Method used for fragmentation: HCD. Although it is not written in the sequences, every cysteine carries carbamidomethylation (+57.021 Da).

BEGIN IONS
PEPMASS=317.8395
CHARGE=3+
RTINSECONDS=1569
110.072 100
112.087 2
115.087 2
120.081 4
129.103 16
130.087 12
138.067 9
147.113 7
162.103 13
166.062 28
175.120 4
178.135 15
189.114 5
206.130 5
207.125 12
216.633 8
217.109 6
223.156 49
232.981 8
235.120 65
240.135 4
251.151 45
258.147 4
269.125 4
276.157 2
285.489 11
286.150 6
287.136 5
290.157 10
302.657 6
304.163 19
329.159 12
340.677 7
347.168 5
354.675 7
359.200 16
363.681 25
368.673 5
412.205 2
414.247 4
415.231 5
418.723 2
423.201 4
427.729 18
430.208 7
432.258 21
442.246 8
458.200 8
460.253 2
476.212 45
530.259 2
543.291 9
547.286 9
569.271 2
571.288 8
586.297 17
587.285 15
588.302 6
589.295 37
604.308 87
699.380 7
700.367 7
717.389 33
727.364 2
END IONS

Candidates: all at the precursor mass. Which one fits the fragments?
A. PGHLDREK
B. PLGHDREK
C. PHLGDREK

Answer: C
The b and y ions that match come to 6 for A, 6 for B and 11 for C.

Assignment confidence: 0.99
Ions assigned: immonium H 110.072; immonium R-NH3 112.087; y1-H2O 129.103; y1-NH3 130.087; y1 147.113; a2 207.125; y3(2+) 216.633; b2-H2O 217.109; internal HL-CO 223.156; b2 235.120; internal HL 251.151; y2-H2O 258.147; y2 276.157; y7(3+) 285.489; internal RE 286.150; y5(2+) 302.657; internal GDR 329.159; y6(2+) 359.200; y3-H2O 414.247; y3-NH3 415.231; y7-H2O(2+) 418.723; internal HLGD 423.201; y7(2+) 427.729; y3 432.258; internal LGDR 442.246; internal GDRE 458.200; y4-NH3 530.259; y4 547.286; y5-H2O 586.297; y5-NH3 587.285; y5 604.308; y6-H2O 699.380; y6-NH3 700.367; y6 717.389